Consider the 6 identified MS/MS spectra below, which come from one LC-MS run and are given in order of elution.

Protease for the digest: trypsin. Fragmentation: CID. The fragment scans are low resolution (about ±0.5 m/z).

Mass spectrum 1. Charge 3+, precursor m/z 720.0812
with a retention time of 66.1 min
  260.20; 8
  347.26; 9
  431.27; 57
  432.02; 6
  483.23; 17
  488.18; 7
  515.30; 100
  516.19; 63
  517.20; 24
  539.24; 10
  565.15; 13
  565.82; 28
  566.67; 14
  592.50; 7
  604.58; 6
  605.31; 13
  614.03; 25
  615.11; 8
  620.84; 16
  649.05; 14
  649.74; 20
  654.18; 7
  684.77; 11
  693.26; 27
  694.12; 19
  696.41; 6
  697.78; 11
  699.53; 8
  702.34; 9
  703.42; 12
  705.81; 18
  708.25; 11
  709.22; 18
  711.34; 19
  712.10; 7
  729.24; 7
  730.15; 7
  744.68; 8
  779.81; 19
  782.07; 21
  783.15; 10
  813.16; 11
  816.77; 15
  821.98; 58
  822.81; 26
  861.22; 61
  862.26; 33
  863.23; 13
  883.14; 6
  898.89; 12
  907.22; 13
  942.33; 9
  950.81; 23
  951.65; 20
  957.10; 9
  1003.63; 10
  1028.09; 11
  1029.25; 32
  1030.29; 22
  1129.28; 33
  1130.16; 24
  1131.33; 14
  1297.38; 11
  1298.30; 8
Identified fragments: 431.27 [y9²⁺]; 483.23 [y5]; 488.18 [a5]; 515.30 [y11²⁺]; 565.15 [b12²⁺]; 565.82 [y12²⁺]; 604.58 [b13-H2O²⁺]; 614.03 [b13²⁺]; 649.05 [b14²⁺]; 693.26 [y7]; 697.78 [b15²⁺]; 782.07 [b17²⁺]; 821.98 [y18²⁺]; 861.22 [y9]; 862.26 [y9 iso1]; 907.22 [y20²⁺]; 1029.25 [y11]; 1030.29 [y11 iso1]; 1129.28 [b12]; 1130.16 [b12 iso1]; 1297.38 [b14]; 1298.30 [b14 iso1]
Leading candidate: VFVGLPTTGGVTPAPAPLPAPAK
How sure: fairly confident, 90%
Modified residues: none
Theoretical neutral mass: 2157.2198 Da
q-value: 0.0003

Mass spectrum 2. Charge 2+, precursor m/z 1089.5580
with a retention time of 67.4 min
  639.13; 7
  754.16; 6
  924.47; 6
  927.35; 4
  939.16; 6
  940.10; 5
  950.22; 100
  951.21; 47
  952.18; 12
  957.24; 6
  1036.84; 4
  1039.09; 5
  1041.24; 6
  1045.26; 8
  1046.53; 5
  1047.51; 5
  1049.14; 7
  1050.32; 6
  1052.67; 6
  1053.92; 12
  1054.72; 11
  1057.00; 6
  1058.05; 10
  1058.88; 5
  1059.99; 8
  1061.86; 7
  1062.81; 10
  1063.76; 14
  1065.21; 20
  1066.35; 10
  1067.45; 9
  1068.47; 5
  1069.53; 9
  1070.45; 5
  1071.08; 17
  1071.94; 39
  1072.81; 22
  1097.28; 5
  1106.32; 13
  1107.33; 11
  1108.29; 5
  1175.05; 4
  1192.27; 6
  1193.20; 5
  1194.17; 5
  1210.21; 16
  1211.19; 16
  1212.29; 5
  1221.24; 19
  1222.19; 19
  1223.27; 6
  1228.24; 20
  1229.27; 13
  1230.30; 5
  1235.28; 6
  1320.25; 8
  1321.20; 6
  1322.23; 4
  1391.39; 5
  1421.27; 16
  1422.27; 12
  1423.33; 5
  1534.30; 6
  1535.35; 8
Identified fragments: 639.13 [y5]; 754.16 [y6]; 939.16 [b11-H2O]; 950.22 [y8]; 951.21 [y8 iso1]; 957.24 [b11]; 1049.14 [y9]; 1106.32 [y10]; 1107.33 [y10 iso1]; 1210.21 [b14-H2O]; 1221.24 [y11]; 1222.19 [y11 iso1]; 1228.24 [b14]; 1229.27 [b14 iso1]; 1320.25 [y12]; 1321.20 [y12 iso1]; 1421.27 [y13]; 1422.27 [y13 iso1]
Leading candidate: SSGVNAGALTVDGVPVDSYLTR
How sure: fairly confident, 90%
Modified residues: none
Theoretical neutral mass: 2177.0964 Da
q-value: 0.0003

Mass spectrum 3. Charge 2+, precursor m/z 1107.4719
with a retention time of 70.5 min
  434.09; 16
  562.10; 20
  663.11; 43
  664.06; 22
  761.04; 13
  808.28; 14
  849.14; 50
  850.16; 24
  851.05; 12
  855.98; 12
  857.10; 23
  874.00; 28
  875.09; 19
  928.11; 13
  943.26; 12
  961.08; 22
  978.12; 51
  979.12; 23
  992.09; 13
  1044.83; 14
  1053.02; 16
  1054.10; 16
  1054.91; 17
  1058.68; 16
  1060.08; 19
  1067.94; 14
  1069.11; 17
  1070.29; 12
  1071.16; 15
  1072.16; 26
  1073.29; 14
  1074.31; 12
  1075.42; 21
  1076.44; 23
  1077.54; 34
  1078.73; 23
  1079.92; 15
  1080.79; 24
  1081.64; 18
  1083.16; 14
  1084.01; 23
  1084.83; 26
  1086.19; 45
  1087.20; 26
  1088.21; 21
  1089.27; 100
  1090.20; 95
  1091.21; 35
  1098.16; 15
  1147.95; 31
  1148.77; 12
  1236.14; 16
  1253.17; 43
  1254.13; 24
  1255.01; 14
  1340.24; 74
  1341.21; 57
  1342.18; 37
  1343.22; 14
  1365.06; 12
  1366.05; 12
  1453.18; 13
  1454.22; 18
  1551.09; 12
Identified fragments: 434.09 [y3]; 562.10 [y4]; 663.11 [y5]; 664.06 [y5 iso1]; 761.04 [b7]; 849.14 [y6]; 850.16 [y6 iso1]; 855.98 [b8-H2O]; 857.10 [b8-NH3]; 874.00 [b8]; 875.09 [b8 iso1]; 961.08 [b9]; 978.12 [y7]; 979.12 [y7 iso1]; 992.09 [y16²⁺]; 1098.16 [precursor-H2O²⁺]; 1236.14 [b11]; 1253.17 [y9]; 1254.13 [y9 iso1]; 1340.24 [y10]; 1341.21 [y10 iso1]; 1365.06 [b12]; 1366.05 [b12 iso1]
Leading candidate: DDEGTNELSFQEWTQQMR
How sure: confident, 99%
Modified residues: none
Theoretical neutral mass: 2212.9331 Da
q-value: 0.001

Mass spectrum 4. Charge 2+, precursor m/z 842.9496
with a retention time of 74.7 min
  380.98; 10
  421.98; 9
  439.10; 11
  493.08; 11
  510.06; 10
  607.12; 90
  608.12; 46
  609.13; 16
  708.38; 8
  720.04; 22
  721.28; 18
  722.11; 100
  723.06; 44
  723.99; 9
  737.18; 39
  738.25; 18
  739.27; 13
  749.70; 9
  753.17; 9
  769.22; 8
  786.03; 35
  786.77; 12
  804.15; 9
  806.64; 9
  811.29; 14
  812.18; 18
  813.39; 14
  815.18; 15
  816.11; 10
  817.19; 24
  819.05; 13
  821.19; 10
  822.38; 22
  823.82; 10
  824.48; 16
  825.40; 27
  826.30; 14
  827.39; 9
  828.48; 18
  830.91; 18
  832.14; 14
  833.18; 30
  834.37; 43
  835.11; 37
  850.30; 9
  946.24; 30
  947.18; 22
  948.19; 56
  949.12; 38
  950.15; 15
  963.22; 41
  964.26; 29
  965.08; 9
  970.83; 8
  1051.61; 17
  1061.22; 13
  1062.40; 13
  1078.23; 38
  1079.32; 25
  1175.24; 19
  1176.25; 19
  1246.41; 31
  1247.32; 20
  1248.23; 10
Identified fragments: 380.98 [y3]; 421.98 [b4-NH3]; 439.10 [b4]; 493.08 [b5-NH3 or y4-NH3]; 510.06 [y4 or b5]; 607.12 [y5]; 608.12 [y5 iso1]; 720.04 [b7-NH3]; 722.11 [y6]; 723.06 [y6 iso1]; 737.18 [b7 or y13²⁺]; 786.03 [y14²⁺]; 835.11 [y7]; 850.30 [b8]; 948.19 [y8]; 949.12 [y8 iso1]; 963.22 [b9]; 964.26 [b9 iso1]; 1061.22 [y9]; 1078.23 [b10]; 1079.32 [b10 iso1]; 1175.24 [y10 or b11]; 1246.41 [y11]; 1247.32 [y11 iso1]
Leading candidate: NPNLANLLIDPEFSK
How sure: confident, 99%
Modified residues: none
Theoretical neutral mass: 1683.8832 Da
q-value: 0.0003

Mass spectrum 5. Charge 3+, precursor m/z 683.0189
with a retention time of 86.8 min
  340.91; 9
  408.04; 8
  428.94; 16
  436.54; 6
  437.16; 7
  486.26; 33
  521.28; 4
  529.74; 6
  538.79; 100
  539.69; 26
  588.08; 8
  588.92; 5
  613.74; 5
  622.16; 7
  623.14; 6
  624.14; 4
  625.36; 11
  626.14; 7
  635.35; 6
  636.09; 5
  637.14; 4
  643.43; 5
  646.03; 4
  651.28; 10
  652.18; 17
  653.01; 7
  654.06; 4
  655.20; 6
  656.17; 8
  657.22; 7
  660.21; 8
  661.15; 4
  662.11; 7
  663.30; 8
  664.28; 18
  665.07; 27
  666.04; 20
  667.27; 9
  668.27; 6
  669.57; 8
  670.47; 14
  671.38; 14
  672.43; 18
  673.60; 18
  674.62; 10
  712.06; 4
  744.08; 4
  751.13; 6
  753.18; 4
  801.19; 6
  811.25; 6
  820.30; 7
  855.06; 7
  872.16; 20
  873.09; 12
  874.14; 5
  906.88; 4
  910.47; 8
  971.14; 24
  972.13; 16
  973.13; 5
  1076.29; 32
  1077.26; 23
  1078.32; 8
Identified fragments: 408.04 [y3]; 486.26 [b9²⁺]; 521.28 [y4]; 538.79 [y9²⁺]; 588.08 [y10²⁺]; 622.16 [y5]; 652.18 [b6-H2O]; 751.13 [y6]; 801.19 [b7]; 820.30 [b15²⁺]; 872.16 [b8]; 873.09 [b8 iso1]; 910.47 [y16²⁺]; 971.14 [b9]; 972.13 [b9 iso1]; 1076.29 [y9]; 1077.26 [y9 iso1]
Leading candidate: NLEEALMAVPDLETINFK
How sure: confident, 99%
Modified residues: none
Theoretical neutral mass: 2046.0343 Da
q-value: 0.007

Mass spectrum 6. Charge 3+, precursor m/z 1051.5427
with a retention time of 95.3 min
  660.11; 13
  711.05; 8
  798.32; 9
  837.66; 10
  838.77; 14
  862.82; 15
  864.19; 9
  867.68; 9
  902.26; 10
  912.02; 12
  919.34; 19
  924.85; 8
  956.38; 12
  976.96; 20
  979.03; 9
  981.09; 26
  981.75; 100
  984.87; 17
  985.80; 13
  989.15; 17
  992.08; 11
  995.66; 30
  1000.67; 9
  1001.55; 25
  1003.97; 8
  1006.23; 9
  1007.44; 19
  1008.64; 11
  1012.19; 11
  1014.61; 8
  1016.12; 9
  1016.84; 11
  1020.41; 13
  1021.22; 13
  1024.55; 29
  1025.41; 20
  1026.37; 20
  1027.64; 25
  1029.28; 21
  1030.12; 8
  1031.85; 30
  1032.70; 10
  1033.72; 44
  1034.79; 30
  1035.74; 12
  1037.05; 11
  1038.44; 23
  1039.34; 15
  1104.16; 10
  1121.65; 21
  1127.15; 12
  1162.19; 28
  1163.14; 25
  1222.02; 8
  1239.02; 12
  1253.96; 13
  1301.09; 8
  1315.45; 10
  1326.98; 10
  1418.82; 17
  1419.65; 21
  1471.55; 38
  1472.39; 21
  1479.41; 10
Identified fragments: 798.32 [b7]; 995.66 [b17²⁺]; 1024.55 [b9]; 1025.41 [b9 iso1]; 1121.65 [y20²⁺]; 1222.02 [y22²⁺]; 1326.98 [b23²⁺]; 1418.82 [b25²⁺]
Leading candidate: IINELQSLIQYYC[+57.0215]GPVVSC[+57.0215]SDIVALAAR
How sure: fairly confident, 90%
Modified residues: carbamidomethylation on C13 and carbamidomethylation on C19
Theoretical neutral mass: 3151.6046 Da
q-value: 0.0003